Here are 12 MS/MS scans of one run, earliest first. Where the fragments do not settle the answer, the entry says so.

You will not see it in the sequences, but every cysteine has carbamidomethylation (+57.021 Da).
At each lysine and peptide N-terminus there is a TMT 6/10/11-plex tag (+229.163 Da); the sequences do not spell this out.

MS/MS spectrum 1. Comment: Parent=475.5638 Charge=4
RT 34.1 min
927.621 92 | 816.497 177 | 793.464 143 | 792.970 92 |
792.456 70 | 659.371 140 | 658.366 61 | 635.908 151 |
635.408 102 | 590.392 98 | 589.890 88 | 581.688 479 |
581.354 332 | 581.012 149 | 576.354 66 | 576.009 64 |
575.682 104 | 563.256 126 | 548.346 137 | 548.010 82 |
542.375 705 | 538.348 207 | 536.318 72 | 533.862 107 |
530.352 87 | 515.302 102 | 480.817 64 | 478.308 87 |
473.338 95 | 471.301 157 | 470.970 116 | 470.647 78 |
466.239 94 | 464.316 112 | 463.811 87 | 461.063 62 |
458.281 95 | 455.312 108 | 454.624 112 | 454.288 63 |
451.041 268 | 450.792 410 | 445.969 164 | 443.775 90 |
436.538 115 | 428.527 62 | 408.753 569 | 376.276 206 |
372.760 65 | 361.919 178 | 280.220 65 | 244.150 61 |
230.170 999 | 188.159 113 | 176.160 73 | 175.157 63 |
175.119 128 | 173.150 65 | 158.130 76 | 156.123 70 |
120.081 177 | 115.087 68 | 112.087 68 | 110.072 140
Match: GKGDPKKPR
Estimated confidence: 0.90
Assigned peaks: 112.087 immonium R-NH3 | 175.119 y1+ | 230.170 whole tag | 361.919 y5+++ | 408.753 b4++ | 533.862 y5-NH3++ | 542.375 y5++ | 635.908 b6++ | 816.497 b4+

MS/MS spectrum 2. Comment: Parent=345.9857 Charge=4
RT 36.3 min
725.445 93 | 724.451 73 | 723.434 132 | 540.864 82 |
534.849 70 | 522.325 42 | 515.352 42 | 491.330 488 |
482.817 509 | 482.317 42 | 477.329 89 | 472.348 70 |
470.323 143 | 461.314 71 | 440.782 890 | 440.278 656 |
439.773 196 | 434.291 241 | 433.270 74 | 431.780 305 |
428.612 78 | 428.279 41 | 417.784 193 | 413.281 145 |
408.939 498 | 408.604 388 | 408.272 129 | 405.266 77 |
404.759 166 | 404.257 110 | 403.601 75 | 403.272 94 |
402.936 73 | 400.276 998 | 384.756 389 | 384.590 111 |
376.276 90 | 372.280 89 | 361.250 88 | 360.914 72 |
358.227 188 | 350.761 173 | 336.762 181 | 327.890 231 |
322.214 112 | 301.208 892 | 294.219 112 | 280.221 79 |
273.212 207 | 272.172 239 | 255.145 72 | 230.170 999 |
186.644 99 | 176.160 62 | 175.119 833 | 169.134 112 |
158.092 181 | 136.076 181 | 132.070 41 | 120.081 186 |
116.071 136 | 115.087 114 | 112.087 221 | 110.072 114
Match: AVPVKRPR
Estimated confidence: 0.95
Assigned peaks: 112.087 immonium R-NH3 | 158.092 y1-NH3+ | 175.119 y1+ | 230.170 whole tag | 255.145 y2-NH3+ | 272.172 y2+ | 273.212 a1+ | 301.208 b1+ | 327.890 y6+++ | 360.914 y7+++ | 361.250 y7+++ isotope | 372.280 a2+ | 384.756 y4-NH3++ | 400.276 b2+ | 434.291 y5-NH3++ | 477.329 b5++ | 482.817 y6-NH3++ | 491.330 y6++ | 540.864 y7++

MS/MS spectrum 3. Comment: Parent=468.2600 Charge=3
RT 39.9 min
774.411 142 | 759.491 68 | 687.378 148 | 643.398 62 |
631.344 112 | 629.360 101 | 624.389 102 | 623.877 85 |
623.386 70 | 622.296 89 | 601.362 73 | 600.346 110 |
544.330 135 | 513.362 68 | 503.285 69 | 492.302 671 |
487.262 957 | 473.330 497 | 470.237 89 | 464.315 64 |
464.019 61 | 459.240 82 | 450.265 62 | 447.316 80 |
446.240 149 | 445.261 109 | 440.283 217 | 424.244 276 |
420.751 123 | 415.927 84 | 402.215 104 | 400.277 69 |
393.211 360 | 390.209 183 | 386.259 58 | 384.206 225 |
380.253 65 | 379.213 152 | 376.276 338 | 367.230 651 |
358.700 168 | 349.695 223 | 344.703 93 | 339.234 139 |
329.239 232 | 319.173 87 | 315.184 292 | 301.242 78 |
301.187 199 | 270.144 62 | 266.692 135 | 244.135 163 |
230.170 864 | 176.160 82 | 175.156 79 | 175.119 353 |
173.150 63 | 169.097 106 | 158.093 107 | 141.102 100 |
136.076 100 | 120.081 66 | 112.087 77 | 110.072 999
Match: VYHSSLPASGR
Estimated confidence: 0.99
Assigned peaks: 110.072 immonium H | 112.087 immonium R-NH3 | 136.076 immonium Y | 141.102 PA-CO internal | 158.093 y1-NH3+ | 169.097 PA internal | 175.119 y1+ | 230.170 whole tag | 244.135 y5++ | 301.242 a1+ | 315.184 b3++ | 319.173 y3+ | 329.239 b1+ | 349.695 b4-H2O++ | 358.700 b4++ | 390.209 y4+ | 393.211 b5-H2O++ | 402.215 b5++ | 470.237 y5-NH3+ | 487.262 y5+ | 492.302 b2+ | 600.346 y6+ | 601.362 a3+ | 629.360 b3+ | 687.378 y7+ | 774.411 y8+

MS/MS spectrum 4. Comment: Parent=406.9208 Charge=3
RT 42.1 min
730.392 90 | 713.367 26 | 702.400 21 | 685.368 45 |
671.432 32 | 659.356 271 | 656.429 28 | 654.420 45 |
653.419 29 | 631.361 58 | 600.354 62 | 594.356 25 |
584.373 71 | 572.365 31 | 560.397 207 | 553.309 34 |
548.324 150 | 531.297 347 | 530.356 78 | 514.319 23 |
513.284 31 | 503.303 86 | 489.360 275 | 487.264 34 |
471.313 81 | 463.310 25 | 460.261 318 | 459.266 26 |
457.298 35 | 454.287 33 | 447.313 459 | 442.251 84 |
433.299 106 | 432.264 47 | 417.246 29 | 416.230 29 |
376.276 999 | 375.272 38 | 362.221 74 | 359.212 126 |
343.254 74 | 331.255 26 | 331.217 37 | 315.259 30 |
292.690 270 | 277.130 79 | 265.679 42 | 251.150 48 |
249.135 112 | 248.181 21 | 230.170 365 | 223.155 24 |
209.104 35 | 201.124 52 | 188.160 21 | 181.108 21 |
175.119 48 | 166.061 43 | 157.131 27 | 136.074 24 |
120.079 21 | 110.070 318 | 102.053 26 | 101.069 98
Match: ETAQALK
Estimated confidence: 0.50
Next best: ETAQAIK [0.50]
I/L variants: identical fragment masses.
Assigned peaks under the best match: 101.069 immonium Q | 230.170 whole tag | 331.217 a1+ | 359.212 b1+ | 376.276 y1+ | 432.264 a2+ | 442.251 b2-H2O+ | 460.261 b2+ | 489.360 y2+ | 503.303 a3+ | 513.284 b3-H2O+ | 531.297 b3+ | 560.397 y3+ | 631.361 a4+ | 659.356 b4+ | 671.432 y4-NH3+ | 702.400 a5+ | 713.367 b5-NH3+ | 730.392 b5+

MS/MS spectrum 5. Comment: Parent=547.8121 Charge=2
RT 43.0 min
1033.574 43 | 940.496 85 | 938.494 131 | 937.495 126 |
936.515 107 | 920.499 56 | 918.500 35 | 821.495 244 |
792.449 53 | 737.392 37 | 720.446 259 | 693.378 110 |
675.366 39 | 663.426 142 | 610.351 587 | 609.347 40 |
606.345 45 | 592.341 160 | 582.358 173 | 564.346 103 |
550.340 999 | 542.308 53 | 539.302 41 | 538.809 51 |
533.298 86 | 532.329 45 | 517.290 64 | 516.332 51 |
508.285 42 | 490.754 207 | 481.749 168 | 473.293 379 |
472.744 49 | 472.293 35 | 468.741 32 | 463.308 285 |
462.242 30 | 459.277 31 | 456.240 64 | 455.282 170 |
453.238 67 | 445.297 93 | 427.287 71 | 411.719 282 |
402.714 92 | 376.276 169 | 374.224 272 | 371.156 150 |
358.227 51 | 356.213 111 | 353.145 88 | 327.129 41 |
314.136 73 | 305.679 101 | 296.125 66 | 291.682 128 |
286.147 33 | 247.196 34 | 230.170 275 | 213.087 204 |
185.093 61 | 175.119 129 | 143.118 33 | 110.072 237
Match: QTFSVQR
Estimated confidence: 0.90
Assigned peaks: 175.119 y1+ | 230.170 whole tag | 286.147 y2-NH3+ | 358.227 b1+ | 459.277 b2+ | 538.809 precursor-H2O++ | 539.302 precursor-NH3++ | 606.345 b3+ | 675.366 b4-H2O+ | 693.378 b4+ | 737.392 y6+ | 792.449 b5+ | 920.499 b6+

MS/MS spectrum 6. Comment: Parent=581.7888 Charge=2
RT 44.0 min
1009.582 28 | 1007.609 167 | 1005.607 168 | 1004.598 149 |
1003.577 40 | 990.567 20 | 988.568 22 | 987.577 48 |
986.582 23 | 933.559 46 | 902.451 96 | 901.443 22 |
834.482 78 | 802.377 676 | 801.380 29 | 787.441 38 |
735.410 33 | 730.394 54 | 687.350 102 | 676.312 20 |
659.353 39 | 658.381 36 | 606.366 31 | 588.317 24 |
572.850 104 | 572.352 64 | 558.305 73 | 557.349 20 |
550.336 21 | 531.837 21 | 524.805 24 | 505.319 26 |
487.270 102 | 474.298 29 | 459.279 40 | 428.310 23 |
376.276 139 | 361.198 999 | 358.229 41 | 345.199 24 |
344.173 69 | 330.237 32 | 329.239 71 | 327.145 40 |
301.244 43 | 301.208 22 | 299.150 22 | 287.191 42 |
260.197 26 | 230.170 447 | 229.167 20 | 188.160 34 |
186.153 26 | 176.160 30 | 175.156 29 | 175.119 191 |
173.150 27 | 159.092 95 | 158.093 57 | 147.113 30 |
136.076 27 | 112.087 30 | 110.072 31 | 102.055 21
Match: GAEAEDWR
Estimated confidence: 0.99
Assigned peaks: 102.055 immonium E | 112.087 immonium R-NH3 | 158.093 y1-NH3+ | 159.092 immonium W | 175.119 y1+ | 230.170 whole tag | 287.191 b1+ | 330.237 a2+ | 344.173 y2-NH3+ | 358.229 b2+ | 361.198 y2+ | 459.279 a3+ | 487.270 b3+ | 558.305 b4+ | 659.353 a5+ | 676.312 y5+ | 687.350 b5+ | 802.377 b6+

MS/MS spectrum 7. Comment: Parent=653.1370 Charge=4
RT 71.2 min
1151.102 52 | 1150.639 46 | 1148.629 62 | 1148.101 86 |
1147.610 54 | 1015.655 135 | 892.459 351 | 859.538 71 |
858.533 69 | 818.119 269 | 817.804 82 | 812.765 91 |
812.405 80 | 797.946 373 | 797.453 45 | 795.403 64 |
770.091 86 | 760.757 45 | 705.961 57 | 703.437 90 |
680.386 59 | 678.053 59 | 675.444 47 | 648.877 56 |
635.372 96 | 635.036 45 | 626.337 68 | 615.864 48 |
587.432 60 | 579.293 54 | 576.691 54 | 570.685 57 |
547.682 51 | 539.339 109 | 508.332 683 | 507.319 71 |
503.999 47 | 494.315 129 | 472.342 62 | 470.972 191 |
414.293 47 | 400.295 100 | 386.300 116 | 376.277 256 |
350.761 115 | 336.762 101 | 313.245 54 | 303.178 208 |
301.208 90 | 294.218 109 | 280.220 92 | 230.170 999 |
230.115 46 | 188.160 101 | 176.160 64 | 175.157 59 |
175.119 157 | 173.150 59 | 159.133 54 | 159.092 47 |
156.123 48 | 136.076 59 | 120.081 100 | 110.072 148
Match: KLVTDPTFKPCQMK
Estimated confidence: 0.99
Assigned peaks: 120.081 immonium F | 230.170 whole tag | 294.218 b1++ | 350.761 b2++ | 376.277 y1+ | 400.295 b3++ | 507.319 y2+ | 508.332 b5++ | 587.432 b1+ | 635.372 y3+ | 648.877 precursor-NH3++++ | 703.437 PTFK internal | 795.403 y4+ | 797.946 y9++ | 859.538 b9++ | 892.459 y5+ | 1015.655 b5+

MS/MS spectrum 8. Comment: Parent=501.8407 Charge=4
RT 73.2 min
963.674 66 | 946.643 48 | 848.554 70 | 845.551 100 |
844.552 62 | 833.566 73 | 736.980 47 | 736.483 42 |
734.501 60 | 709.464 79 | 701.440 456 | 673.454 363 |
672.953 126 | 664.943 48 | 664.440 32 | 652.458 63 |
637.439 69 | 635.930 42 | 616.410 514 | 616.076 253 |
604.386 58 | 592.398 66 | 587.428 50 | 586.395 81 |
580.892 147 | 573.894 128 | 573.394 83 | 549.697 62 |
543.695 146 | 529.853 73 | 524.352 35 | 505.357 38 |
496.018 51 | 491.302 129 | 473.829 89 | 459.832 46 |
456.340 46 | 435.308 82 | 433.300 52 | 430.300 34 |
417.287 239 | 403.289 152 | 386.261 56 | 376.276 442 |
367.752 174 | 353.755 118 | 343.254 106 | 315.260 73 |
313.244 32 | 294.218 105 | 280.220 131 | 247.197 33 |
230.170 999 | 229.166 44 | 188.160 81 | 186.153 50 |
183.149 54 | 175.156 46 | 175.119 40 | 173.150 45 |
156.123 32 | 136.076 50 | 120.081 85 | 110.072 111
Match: KFVIKPIDK
Estimated confidence: 0.99
Assigned peaks: 120.081 immonium F | 230.170 whole tag | 294.218 b1++ | 367.752 b2++ | 376.276 y1+ | 417.287 b3++ | 435.308 b5+++ | 473.829 b4++ | 491.302 y2+ | 505.357 b7+++ | 529.853 y5++ | 543.695 b8+++ | 586.395 y6++ | 587.428 b1+ | 604.386 y3+ | 635.930 y7++ | 652.458 b5++ | 701.440 y4+ | 709.464 y8++ | 734.501 b2+ | 833.566 b3+ | 946.643 b4+

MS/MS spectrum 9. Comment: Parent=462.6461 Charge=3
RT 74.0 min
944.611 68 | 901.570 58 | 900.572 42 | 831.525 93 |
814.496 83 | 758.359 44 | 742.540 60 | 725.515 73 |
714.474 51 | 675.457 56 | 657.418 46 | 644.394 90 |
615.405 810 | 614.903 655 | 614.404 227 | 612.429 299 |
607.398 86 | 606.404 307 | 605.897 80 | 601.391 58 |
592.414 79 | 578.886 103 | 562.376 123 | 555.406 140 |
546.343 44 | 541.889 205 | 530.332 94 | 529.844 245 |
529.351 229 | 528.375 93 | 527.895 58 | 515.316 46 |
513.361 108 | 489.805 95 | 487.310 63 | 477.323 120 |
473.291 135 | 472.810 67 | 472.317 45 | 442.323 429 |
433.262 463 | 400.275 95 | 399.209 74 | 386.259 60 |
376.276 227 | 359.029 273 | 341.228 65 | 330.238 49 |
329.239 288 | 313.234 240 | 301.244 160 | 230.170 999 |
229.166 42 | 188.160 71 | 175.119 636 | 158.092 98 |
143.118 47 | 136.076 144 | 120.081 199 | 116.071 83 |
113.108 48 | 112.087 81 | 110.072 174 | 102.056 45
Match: VLLGLKER
Estimated confidence: 0.99
Assigned peaks: 102.056 immonium E | 112.087 immonium R-NH3 | 158.092 y1-NH3+ | 175.119 y1+ | 230.170 whole tag | 301.244 a1+ | 329.239 b1+ | 442.323 b2+ | 472.810 y6++ | 528.375 GLK internal | 529.351 y7++ | 541.889 b6++ | 555.406 b3+ | 606.404 b7++ | 612.429 b4+ | 644.394 y3-NH3+ | 657.418 GLKE internal | 725.515 b5+ | 814.496 y5-NH3+ | 831.525 y5+ | 944.611 y6+

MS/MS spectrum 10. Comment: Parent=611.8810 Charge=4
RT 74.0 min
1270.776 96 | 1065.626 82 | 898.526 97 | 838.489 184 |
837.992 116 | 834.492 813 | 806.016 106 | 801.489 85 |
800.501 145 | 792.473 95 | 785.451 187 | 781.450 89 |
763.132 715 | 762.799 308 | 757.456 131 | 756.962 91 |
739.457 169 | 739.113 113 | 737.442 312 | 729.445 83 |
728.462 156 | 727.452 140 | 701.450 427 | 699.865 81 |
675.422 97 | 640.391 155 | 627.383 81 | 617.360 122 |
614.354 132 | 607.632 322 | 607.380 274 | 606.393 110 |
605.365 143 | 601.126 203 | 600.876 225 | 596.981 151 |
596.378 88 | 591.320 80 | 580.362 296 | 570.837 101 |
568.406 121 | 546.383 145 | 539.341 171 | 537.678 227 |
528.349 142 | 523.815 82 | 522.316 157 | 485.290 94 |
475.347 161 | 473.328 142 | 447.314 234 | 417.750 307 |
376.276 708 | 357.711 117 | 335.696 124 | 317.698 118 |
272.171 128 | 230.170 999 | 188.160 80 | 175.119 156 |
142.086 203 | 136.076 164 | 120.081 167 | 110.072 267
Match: TFRPAIQPLKPPTYK
Estimated confidence: 0.99
Assigned peaks: 120.081 immonium F | 136.076 immonium Y | 230.170 whole tag | 317.698 b3++ | 357.711 b4-NH3++ | 376.276 y1+ | 417.750 y5++ | 522.316 b7++ | 537.678 b10+++ | 539.341 y2+ | 568.406 PLK internal | 570.837 b8++ | 596.378 y6++ | 606.393 a3+ | 607.380 precursor-H2O++++ | 607.632 precursor-NH3++++ | 617.360 b3-NH3+ | 627.383 b9++ | 640.391 y3+ | 701.450 y8++ | 737.442 y4+ | 756.962 y9-NH3++ | 757.456 y9-NH3++ isotope | 785.451 b5-NH3+ | 806.016 b10++ | 834.492 y5+ | 898.526 b6-NH3+

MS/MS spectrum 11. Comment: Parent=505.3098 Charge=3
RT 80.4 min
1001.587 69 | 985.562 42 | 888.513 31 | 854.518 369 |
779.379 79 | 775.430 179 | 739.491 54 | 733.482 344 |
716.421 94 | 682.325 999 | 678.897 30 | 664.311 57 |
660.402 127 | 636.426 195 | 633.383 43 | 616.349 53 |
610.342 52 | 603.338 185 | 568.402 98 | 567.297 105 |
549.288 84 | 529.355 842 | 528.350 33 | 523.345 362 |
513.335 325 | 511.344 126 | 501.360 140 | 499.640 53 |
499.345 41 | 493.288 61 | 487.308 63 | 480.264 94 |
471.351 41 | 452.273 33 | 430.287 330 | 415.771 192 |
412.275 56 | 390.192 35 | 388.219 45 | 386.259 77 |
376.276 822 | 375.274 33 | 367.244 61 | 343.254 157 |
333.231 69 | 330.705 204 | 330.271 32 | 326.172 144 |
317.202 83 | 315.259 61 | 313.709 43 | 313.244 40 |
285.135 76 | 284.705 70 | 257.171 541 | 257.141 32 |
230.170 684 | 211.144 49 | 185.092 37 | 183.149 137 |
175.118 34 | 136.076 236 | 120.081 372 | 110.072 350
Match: ISVPIDFHK
Estimated confidence: 0.99
Assigned peaks: 110.072 immonium H | 120.081 immonium F | 183.149 PI-CO internal | 211.144 PI internal | 230.170 whole tag | 257.141 FH-CO internal | 257.171 y2++ | 285.135 FH internal | 315.259 a1+ | 326.172 PID internal | 330.705 y3++ | 343.254 b1+ | 376.276 y1+ | 388.219 y4++ | 412.275 b2-H2O+ | 430.287 b2+ | 493.288 y6++ | 501.360 a3+ | 511.344 b3-H2O+ | 513.335 y2+ | 529.355 b3+ | 660.402 y3+ | 739.491 b5+ | 775.430 y4+ | 854.518 b6+ | 888.513 y5+ | 985.562 y6+ | 1001.587 b7+

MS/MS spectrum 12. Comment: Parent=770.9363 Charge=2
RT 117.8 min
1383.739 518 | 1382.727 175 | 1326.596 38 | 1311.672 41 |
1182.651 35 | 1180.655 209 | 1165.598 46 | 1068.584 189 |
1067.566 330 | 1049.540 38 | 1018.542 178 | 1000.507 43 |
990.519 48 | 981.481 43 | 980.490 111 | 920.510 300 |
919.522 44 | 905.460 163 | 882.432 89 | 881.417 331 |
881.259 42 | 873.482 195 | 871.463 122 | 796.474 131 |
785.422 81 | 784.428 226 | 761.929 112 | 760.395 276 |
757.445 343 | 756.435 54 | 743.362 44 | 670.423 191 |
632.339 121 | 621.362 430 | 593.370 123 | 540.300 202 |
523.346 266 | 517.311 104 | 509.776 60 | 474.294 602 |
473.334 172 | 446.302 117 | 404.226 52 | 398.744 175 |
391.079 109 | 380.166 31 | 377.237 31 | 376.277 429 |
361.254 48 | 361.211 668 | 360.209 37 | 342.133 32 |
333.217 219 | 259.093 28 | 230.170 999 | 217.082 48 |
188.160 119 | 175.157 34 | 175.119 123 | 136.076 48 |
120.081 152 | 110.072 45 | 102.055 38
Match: MLFYSFFK
Estimated confidence: 0.99
Assigned peaks: 120.081 immonium F | 136.076 immonium Y | 230.170 whole tag | 333.217 a1+ | 361.211 b1+ | 376.277 y1+ | 446.302 a2+ | 474.294 b2+ | 523.346 y2+ | 593.370 a3+ | 621.362 b3+ | 670.423 y3+ | 756.435 a4+ | 757.445 y4+ | 761.929 precursor-H2O++ | 784.428 b4+ | 871.463 b5+ | 920.510 y5+ | 1000.507 b6-H2O+ | 1018.542 b6+ | 1067.566 y6+ | 1165.598 b7+ | 1180.655 y7+

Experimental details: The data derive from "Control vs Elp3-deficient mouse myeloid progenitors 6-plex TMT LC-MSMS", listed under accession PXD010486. This sample is of Mus musculus origin. Conditions of this sample: material: bone marrow myeloid progenitor cells (Lineage- Sca1- Kit+); genotypes mixed: control (Elp3 floxed) and Elp3-deficient (Elp3 floxed vav-iCre), 3 each. The peptides come from proteins digested with trypsin. Analysis was carried out on Q Exactive.